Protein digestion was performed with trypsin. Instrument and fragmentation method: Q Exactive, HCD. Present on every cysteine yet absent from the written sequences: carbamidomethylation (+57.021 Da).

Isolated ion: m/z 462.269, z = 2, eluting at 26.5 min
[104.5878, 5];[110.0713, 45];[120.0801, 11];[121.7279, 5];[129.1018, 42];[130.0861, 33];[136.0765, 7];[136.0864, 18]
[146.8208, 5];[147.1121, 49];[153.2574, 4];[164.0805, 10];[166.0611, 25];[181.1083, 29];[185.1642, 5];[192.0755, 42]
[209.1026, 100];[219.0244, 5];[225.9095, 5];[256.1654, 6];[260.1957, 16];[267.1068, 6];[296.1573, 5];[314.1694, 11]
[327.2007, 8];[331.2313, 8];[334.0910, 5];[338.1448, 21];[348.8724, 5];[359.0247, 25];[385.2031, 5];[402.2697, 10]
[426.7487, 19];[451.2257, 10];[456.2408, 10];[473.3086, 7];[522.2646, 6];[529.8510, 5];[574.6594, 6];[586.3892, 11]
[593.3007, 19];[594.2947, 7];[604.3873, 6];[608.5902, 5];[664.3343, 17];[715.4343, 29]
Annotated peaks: none
Candidates: no confident match
Measured neutral mass: 922.523 Da